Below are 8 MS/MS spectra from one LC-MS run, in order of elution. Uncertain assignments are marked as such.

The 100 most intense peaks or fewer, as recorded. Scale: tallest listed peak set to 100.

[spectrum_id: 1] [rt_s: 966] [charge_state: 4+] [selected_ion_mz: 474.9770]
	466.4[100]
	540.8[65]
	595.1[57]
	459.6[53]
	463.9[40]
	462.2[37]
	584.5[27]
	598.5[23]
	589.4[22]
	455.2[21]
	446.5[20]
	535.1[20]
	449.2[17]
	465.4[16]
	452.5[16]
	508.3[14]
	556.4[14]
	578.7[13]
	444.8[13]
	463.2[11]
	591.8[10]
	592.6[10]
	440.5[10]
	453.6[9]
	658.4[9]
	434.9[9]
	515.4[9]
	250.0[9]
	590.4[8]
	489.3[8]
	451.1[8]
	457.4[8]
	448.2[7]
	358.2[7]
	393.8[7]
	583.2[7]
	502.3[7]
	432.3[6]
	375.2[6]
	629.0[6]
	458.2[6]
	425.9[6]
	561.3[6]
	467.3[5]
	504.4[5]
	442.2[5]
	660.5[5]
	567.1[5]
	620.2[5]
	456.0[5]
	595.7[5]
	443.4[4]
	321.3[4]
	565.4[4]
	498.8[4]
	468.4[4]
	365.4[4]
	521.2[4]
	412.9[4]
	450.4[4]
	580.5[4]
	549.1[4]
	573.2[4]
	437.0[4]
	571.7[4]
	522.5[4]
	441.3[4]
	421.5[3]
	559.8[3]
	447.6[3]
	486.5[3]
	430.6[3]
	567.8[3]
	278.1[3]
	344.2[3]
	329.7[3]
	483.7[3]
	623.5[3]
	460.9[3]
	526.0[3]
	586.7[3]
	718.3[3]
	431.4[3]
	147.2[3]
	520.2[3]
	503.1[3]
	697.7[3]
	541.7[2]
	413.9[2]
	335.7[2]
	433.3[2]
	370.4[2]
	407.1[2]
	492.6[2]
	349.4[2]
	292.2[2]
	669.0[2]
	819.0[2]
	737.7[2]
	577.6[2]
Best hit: [+57.0215]-NYKDHANELNHEVEK (confidence 40%); or NYK[+57.0215]DHANELNHEVEK (confidence 20%); or NYKDH[+57.0215]ANELNHEVEK (confidence 10%)
Peak identities for the first candidate: 147.2 = y(1), 375.2 = y(3), 434.9 = y(7)^2+, 465.4 = b(11)^3+, 515.4 = b(8)^2+, 556.4 = y(9)^2+, 584.5 = b(14)^3+, 591.8 = y(10)^2+

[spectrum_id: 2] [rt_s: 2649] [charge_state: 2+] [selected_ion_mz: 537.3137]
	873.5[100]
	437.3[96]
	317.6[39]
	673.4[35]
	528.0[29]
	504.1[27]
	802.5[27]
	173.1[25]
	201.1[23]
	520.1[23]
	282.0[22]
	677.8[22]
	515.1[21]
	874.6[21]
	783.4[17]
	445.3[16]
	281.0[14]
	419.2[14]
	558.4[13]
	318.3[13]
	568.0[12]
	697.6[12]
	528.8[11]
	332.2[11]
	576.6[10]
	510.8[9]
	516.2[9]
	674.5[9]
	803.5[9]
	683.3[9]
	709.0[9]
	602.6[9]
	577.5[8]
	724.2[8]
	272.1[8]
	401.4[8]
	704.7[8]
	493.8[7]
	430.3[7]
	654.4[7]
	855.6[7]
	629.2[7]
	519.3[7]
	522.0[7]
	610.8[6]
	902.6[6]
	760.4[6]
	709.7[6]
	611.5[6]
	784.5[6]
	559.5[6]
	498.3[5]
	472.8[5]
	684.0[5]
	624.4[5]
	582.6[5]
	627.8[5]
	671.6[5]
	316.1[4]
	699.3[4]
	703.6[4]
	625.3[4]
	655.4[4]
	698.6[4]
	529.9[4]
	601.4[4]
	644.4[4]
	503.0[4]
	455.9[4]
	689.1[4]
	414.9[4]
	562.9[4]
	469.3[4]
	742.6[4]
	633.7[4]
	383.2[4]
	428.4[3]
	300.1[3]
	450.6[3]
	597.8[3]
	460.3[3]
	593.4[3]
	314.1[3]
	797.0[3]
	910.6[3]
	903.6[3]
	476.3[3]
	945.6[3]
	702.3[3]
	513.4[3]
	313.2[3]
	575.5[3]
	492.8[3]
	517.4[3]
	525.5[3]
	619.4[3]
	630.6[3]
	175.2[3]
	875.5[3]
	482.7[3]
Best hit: SIAEDIIK[+57.0215]K (confidence 75%)
Peak identities: 173.1 = a(2), 201.1 = b(2), 272.1 = b(3), 332.2 = y(2), 383.2 = b(4)-H2O, 437.3 = y(7)^2+, 445.3 = y(3), 516.2 = b(5), 517.4 = b(5) 13C, 558.4 = y(4), 559.5 = y(4) 13C, 673.4 = y(5), 674.5 = y(5) 13C, 802.5 = y(6), 803.5 = y(6) 13C, 855.6 = y(7)-H2O, 873.5 = y(7), 874.6 = y(7) 13C, 910.6 = b(8)-NH3

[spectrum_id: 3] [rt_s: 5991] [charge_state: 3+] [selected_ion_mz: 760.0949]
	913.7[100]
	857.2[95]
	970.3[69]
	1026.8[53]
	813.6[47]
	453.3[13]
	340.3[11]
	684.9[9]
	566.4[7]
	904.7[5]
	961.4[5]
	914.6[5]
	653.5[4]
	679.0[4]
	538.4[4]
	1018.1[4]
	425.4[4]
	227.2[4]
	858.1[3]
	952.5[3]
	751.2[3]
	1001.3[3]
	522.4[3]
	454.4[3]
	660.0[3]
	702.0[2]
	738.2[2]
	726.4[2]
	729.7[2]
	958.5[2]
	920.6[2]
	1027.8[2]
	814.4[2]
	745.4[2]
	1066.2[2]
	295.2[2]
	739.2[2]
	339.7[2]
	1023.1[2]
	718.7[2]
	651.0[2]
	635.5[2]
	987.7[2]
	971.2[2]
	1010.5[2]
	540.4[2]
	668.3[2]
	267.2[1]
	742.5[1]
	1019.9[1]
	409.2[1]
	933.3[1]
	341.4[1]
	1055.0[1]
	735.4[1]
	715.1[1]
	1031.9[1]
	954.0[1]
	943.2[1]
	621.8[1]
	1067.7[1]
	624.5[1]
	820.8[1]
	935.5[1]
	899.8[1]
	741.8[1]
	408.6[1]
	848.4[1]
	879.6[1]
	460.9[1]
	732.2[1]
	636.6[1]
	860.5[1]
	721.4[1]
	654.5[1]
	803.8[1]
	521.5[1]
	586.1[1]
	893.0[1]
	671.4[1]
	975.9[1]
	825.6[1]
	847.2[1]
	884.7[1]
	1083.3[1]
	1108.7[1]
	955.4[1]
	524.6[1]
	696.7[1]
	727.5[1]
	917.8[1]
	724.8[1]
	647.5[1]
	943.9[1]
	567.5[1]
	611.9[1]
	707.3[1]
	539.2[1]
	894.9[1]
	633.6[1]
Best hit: LLIILSPSGAYYGGETLK[+57.0215]PTK (confidence 25%); or LLIILSPSGAYYGGE[+57.0215]TLKPTK (confidence 10%)
Peak identities for the first candidate: 227.2 = b(2), 340.3 = b(3), 425.4 = a(4), 453.3 = b(4), 454.4 = b(4) 13C, 566.4 = b(5), 567.5 = b(5) 13C, 653.5 = b(6), 654.5 = b(6) 13C, 726.4 = y(6)-H2O, 727.5 = y(6)-H2O 13C, 813.6 = y(15)^2+, 857.2 = y(16)^2+, 913.7 = y(17)^2+, 970.3 = y(18)^2+, 1026.8 = y(19)^2+

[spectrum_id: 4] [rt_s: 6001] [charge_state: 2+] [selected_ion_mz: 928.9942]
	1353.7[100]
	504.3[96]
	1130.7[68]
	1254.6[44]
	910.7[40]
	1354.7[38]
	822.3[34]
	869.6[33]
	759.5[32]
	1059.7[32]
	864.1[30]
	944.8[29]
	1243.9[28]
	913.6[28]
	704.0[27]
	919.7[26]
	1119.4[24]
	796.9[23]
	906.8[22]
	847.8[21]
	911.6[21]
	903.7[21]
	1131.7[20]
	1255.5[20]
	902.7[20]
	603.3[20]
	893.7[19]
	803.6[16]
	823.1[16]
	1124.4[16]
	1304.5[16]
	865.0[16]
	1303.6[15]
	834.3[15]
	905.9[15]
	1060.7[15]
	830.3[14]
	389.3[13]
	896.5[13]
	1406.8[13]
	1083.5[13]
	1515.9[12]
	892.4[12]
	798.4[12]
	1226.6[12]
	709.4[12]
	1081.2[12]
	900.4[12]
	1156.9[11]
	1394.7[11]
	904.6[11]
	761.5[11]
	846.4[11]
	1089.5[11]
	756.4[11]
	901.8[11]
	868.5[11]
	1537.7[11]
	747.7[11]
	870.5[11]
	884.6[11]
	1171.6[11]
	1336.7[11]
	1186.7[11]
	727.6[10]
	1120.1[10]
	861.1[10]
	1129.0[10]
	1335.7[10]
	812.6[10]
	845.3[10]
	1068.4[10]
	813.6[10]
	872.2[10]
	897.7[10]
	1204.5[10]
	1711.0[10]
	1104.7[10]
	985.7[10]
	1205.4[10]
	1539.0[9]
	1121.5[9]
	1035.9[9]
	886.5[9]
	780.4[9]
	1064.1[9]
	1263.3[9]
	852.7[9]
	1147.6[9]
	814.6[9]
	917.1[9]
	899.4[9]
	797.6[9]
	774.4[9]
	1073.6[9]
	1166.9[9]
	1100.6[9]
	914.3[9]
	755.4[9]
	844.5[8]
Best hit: YTADYLADK[+57.0215]GVVPFLK (confidence 70%)
Peak identities: 389.3 = y(3)-H2O, 504.3 = y(4), 603.3 = y(5), 704.0 = y(12)^2+, 709.4 = b(6)-H2O, 759.5 = y(7), 761.5 = y(13)^2+, 780.4 = b(7)-H2O, 798.4 = b(7), 913.6 = b(8), 944.8 = y(8), 1059.7 = y(9), 1060.7 = y(9) 13C, 1130.7 = y(10), 1131.7 = y(10) 13C, 1243.9 = y(11), 1254.6 = b(11), 1255.5 = b(11) 13C, 1335.7 = b(12)-H2O, 1336.7 = b(12)-NH3, 1353.7 = b(12), 1354.7 = b(12) 13C, 1406.8 = y(12), 1711.0 = b(15)

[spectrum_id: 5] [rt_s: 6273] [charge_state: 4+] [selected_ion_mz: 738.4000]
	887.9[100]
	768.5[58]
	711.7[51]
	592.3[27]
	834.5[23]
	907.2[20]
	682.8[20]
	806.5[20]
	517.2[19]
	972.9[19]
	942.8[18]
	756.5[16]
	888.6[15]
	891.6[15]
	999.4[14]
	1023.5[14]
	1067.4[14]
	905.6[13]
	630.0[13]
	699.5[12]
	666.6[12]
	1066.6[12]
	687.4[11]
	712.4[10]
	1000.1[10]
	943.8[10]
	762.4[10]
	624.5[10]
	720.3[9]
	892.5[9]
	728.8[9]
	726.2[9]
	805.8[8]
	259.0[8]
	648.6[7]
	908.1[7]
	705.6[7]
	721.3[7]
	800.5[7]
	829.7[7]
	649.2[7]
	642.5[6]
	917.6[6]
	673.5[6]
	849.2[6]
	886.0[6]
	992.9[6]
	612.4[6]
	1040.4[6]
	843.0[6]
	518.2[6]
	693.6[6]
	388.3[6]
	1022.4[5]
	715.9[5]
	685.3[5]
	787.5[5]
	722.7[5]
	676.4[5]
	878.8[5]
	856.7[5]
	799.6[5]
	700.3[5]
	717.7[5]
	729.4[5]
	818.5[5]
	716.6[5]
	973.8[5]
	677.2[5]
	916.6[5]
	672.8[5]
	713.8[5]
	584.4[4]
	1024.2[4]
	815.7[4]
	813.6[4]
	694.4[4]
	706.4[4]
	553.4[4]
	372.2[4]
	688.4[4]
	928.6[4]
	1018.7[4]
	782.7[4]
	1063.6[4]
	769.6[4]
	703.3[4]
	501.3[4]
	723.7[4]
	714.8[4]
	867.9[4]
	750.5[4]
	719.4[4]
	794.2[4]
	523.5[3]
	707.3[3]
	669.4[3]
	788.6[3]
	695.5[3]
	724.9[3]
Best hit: EM[+15.9949]EEIGLSTGLPLVLHGGTGIPTKDIQK as its M+1 isotope (confidence 99%)
Mods: oxidation on M2
Monoisotopic mass: 2948.5529 Da
Bonds covered: 8 of 27
Protein match: Fructose-bisphosphate aldolase (fba, P67477)
Location: 194-221
Order taken from the database: E1-I5, G6-L7, P12-G20, P22-K28
Peak identities: 592.3 = y(17)^3+, 630.0 = y(18)^3+, 682.8 = y(20)^3+, 687.4 = b(6)-H2O, 688.4 = b(6)-H2O 13C, 711.7 = y(21)^3+, 768.5 = y(23)^3+, 818.5 = b(7), 829.7 = y(7), 887.9 = y(17)^2+, 905.6 = b(8), 942.8 = y(8), 943.8 = y(8) 13C, 972.9 = y(19)^2+, 1023.5 = y(20)^2+, 1063.6 = b(10)

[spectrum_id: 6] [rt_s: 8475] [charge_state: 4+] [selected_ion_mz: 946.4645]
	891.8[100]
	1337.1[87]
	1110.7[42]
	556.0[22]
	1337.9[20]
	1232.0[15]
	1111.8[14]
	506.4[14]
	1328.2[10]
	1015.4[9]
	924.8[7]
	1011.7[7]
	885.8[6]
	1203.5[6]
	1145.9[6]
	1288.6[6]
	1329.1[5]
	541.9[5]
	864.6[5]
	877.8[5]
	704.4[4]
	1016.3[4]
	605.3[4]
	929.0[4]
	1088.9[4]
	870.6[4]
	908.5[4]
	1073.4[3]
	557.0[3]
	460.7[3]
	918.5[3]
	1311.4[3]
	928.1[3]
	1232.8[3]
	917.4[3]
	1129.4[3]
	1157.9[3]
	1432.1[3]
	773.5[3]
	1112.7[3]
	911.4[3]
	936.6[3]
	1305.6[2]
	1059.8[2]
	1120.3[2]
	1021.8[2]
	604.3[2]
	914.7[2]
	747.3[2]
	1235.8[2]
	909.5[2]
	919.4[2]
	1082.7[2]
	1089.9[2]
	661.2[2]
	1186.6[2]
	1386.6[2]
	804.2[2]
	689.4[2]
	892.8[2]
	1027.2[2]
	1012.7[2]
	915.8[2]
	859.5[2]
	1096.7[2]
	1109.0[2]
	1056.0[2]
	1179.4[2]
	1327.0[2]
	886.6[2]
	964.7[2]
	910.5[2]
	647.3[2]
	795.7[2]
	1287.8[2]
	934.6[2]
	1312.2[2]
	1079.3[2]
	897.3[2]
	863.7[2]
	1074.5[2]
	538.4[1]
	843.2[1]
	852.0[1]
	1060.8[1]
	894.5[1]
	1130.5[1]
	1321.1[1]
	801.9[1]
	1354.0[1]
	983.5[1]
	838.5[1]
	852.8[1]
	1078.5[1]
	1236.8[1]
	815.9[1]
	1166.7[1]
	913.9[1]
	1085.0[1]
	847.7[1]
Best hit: RHPVDVC[+57.0215]FVPIGDNFTM[+15.9949]GIDDASYAIN[+0.9840]EFIKPK (confidence 75%); or RHPVDVC[+57.0215]FVPIGDN[+0.9840]FTM[+15.9949]GIDDASYAINEFIKPK (confidence 10%)
Protein match: UPF0173 metal-dependent hydrolase NWMN_1601 (NWMN_1601, A6QHP1)
Location: 157-189
Peak identities for the first candidate: 506.4 = b(8)^2+, 556.0 = b(9)^2+, 605.3 = b(5), 704.4 = b(6), 864.6 = b(7), 891.8 = y(16)^2+, 928.1 = b(16)^2+, 1011.7 = b(8), 1012.7 = b(8) 13C, 1015.4 = y(18)^2+, 1110.7 = b(9), 1111.8 = b(9) 13C, 1232.0 = y(22)^2+, 1288.6 = y(23)^2+, 1328.2 = y(24)-H2O^2+, 1337.1 = y(24)^2+

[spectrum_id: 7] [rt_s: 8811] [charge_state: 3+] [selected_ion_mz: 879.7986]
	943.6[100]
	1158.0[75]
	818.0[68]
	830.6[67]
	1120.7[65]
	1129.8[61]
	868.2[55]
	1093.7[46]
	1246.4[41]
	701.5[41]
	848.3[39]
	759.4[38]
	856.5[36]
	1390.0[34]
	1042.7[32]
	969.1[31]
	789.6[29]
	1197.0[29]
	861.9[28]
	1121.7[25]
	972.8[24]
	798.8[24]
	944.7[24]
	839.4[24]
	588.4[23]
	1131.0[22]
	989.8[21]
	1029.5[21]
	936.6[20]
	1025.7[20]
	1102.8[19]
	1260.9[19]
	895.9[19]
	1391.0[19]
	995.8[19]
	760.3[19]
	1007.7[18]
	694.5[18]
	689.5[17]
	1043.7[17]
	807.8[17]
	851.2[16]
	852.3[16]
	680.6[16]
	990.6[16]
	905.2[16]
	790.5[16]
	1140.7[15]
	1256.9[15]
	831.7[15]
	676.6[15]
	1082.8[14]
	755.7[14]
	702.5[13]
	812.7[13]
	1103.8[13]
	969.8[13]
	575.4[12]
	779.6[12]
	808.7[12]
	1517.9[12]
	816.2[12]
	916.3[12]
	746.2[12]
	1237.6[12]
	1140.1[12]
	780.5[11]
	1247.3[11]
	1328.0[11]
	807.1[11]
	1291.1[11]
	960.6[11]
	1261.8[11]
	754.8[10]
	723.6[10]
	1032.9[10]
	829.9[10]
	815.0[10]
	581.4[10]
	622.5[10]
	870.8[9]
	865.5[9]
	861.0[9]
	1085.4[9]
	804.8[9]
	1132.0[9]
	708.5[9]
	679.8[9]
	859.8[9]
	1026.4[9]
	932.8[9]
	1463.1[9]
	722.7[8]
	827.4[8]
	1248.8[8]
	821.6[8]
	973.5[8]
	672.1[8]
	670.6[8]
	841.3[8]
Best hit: ANHEQ[+0.9840]IIEAIKEMSVLELNDLVK (confidence 90%); or AN[+0.9840]HEQIIEAIKEMSVLELNDLVK (confidence 5%)
Mods: deamidation on Q5
Monoisotopic mass: 2636.3731 Da
Bonds covered: 21 of 22
Protein match: Large ribosomal subunit protein bL12 (rplL, A6QEJ2)
Location: 2-24
Order taken from the database: N2-H3
Peak identities for the first candidate: 581.4 = b(5), 588.4 = y(5), 689.5 = b(12)^2+, 694.5 = b(6), 701.5 = y(6), 702.5 = y(6) 13C, 759.4 = y(13)^2+, 816.2 = y(14)^2+, 830.6 = y(7), 831.7 = y(7) 13C, 848.3 = b(15)^2+, 856.5 = y(22)^3+, 916.3 = y(16)^2+, 936.6 = b(8), 943.6 = y(8), 944.7 = y(8) 13C, 969.1 = b(17)^2+, 972.8 = y(17)^2+, 1025.7 = b(18)^2+ or y(9)-NH3, 1042.7 = y(9), 1043.7 = y(9) 13C, 1082.8 = b(19)^2+, 1093.7 = y(19)^2+, 1120.7 = b(10), 1121.7 = b(10) 13C, 1129.8 = y(10), 1140.1 = b(20)^2+, 1158.0 = y(20)^2+, 1197.0 = b(21)^2+, 1246.4 = b(22)^2+, 1248.8 = b(11), 1517.9 = y(13)

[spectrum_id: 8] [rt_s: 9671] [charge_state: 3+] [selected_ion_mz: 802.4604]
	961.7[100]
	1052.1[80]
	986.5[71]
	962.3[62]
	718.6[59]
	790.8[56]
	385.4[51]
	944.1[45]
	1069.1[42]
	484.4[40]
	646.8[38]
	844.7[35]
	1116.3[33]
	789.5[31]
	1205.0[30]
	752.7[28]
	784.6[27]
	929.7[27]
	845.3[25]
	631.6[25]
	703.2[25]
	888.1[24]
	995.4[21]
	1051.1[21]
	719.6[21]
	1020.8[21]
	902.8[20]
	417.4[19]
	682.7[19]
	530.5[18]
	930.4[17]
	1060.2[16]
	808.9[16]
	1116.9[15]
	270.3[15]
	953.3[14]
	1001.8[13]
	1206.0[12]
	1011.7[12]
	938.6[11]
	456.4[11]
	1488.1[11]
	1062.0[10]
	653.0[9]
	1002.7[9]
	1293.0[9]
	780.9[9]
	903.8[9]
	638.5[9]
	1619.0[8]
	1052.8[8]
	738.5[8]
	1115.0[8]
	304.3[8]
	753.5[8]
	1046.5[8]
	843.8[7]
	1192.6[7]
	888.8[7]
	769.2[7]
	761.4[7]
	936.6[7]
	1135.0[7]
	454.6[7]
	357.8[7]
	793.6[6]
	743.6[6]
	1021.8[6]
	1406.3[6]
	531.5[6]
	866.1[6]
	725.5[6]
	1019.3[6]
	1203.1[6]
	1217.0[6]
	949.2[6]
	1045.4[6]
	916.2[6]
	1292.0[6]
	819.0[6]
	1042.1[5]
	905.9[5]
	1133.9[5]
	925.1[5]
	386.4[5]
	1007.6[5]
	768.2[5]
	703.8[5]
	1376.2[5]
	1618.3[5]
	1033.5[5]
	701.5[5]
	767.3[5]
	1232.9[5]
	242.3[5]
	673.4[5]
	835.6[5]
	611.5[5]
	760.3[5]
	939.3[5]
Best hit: [+57.0215]-VIDVPTPNIDAVIVIASTILER (confidence 75%)
Peak identities: 242.3 = a(2), 270.3 = b(2), 304.3 = y(2), 385.4 = b(3), 386.4 = b(3) 13C, 417.4 = y(3), 456.4 = a(4), 484.4 = b(4), 530.5 = y(4), 531.5 = y(4) 13C, 631.6 = y(5), 646.8 = b(12)^2+, 701.5 = y(6)-NH3, 703.2 = b(13)^2+, 718.6 = y(6), 719.6 = y(6) 13C, 743.6 = b(14)-H2O^2+, 752.7 = b(14)^2+, 789.5 = y(7), 808.9 = b(15)^2+, 844.7 = b(16)^2+, 888.1 = b(17)^2+, 902.8 = y(8), 903.8 = y(8) 13C, 929.7 = b(18)-H2O^2+, 938.6 = b(18)^2+, 961.7 = y(18)^2+, 986.5 = b(19)-H2O^2+, 995.4 = b(19)^2+, 1001.8 = y(9), 1002.7 = y(9) 13C, 1116.3 = b(21)^2+

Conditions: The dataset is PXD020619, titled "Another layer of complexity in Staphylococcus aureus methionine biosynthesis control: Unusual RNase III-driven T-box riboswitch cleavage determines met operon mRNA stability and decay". Organism: Staphylococcus aureus subsp. aureus str. Newman. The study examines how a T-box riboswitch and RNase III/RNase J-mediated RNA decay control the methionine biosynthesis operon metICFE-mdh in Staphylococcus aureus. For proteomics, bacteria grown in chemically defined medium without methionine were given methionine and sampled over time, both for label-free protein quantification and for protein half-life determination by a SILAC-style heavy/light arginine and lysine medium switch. The enzyme used for digestion was trypsin. Fragmented using CID. Fragment masses are of low resolution, good to about 0.5 m/z.